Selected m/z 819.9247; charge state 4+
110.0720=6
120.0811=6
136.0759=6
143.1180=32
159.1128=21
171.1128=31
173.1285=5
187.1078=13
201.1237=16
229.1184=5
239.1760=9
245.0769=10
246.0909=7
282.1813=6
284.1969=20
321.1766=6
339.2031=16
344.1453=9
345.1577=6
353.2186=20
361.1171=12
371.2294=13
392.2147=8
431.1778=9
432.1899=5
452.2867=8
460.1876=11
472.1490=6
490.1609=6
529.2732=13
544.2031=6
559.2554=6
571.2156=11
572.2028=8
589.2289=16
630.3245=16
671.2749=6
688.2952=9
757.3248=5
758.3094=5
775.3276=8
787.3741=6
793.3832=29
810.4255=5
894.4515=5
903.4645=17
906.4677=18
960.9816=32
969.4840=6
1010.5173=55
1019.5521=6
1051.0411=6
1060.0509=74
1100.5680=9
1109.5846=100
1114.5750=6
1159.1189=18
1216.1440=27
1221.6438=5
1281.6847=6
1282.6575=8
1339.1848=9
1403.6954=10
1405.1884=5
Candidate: GLLSVEDMNVVVVDWNRGATTLIYTHASSK isolated at M+1, fairly high, 90%
Mods: none | Molecular formula: C144H231N39O46S | Intensity explained: 80% | Cleavages seen: 21 of 29 | Order not fixed by the main ion series: G1-L2, D7-M8, N16-A19, S28-K30
Peak identities: {"321.1766": "y3 +SSK", "392.2147": "y4 +A", "529.2732": "y5 +H", "630.3245": "y6 +T", "793.3832": "y7 +Y", "906.4677": "y8 +I", "1019.5521": "y9 +L", "1221.6438": "y11 +TT", "810.4255": "y15 2+", "903.4645": "y16 2+ +W", "960.9816": "y17 2+ +D", "1010.5173": "y18 2+ +V", "1060.0509": "y19 2+ +V", "1109.5846": "y20 2+ +V", "1159.1189": "y21 2+ +V", "1216.1440": "y22 2+ +N", "1339.1848": "y24 2+ +DM", "1403.6954": "y25 2+ +E", "171.1128": "b2 +GL", "284.1969": "b3 +L", "371.2294": "b4 +S", "1051.0411": "y19-H2O 2+", "353.2186": "b4-H2O", "452.2867": "b5-H2O", "143.1180": "a2", "159.1128": "internal SV-CO", "173.1285": "internal LS-CO", "187.1078": "internal SV", "201.1237": "internal LS", "229.1184": "internal VE", "245.0769": "internal ED", "246.0909": "internal MN", "344.1453": "internal VED", "345.1577": "internal MNV", "361.1171": "internal DMN", "431.1778": "internal SVED", "460.1876": "internal DMNV", "490.1609": "internal EDMN", "110.0720": "imm(H)", "136.0759": "imm(Y)"}

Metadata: The sample was sourced from Homo sapiens. The proteins had been digested by trypsin. The fragments were produced by HCD.